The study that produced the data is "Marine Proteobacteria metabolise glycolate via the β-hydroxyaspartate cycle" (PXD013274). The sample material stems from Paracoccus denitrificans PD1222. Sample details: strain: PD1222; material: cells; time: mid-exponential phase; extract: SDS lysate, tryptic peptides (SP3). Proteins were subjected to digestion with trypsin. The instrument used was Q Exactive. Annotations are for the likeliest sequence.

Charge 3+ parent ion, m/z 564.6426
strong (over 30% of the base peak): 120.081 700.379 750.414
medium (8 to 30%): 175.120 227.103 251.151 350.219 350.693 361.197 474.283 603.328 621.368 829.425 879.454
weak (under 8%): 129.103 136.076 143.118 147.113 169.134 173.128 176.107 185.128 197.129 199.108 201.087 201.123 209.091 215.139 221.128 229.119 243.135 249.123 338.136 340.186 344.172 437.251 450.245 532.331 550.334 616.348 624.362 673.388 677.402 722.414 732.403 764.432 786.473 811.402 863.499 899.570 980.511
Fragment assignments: 175.12 = y1 +R, 361.20 = y2 +W, 474.28 = y3 +I, 603.33 = y4 +E, 700.38 = y5 +P, 350.69 = y5^2, 829.43 = y6 +E, 251.15 = b2 +LH, 350.22 = b3 +V, 437.25 = b4 +S, 550.33 = b5 +L, 621.37 = b6 +A, 750.41 = b7 +E, 863.50 = b8 +I, 344.17 = y2-NH3, 732.40 = b7-H2O, 173.13 = int(SL-CO), 185.13 = int(LA), 199.11 = int(EP-CO), 201.09 = int(AE), 201.12 = int(SL), 209.09 = int(EP-H2O), 215.14 = int(EI-CO), 227.10 = int(EP), 243.14 = int(EI), 340.19 = int(IEP)
Possible peptides:
1) LHVSLAEIEPEIWR	0.99
Modified residues: none | Formula: C78H122N20O22 | Calculated mass: 1690.9043 Da | Precursor mass error: +1.0 ppm | Explained intensity: 71% | Bonds covered: 12 of 13 | Order taken from the database: L1-H2